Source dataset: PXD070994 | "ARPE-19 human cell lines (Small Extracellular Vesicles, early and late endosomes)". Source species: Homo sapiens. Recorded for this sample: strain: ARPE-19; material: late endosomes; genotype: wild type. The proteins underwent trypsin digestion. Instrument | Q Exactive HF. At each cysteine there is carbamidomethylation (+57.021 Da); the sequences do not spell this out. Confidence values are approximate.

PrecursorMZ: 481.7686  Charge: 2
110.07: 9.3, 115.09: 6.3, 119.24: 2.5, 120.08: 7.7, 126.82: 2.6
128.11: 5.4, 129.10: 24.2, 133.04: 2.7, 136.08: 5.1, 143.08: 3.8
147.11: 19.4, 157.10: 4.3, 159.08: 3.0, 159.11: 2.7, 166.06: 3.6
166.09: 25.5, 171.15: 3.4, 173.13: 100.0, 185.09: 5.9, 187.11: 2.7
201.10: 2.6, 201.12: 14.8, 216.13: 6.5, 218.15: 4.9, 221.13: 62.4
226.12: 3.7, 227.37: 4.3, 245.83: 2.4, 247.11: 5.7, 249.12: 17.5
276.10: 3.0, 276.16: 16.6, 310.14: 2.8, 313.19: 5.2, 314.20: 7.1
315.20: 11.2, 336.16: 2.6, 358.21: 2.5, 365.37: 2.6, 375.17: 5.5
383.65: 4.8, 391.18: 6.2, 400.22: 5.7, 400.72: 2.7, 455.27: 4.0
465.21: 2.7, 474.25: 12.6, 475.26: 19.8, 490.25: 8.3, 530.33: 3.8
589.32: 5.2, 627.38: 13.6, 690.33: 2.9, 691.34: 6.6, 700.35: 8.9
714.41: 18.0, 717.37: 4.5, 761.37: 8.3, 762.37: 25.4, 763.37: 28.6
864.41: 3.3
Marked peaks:
| m/z | ion |
|---|---|
| 147.11 | y1 |
| 218.15 | y2 |
| 315.20 | y3 |
| 530.33 | y5 |
| 627.38 | y6 |
| 314.20 | y6++ |
| 714.41 | y7 |
| 249.12 | b2 |
| 336.16 | b3 |
| 129.10 | y1-H2O |
| 201.12 | y2-NH3 |
| 221.13 | a2 |
| 313.19 | internal PSK |
| 400.22 | internal SPSK |
| 120.08 | Imm-F |
Best match: TFSPSKPAK
Estimated confidence: very high
Mods: none | Chemical formula: C44H71N11O13 | Precursor mass error: -0.7 ppm | Share of listed intensity explained: 35% | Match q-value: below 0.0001 | Protein: Vacuolar fusion protein CCZ1 homolog (CCZ1, P86791) | Location: 74-82 | Protein's organism: Homo sapiens | Precursor neutral mass: 961.523 Da | Residues whose order the peaks leave open: T1-F2, S5-K6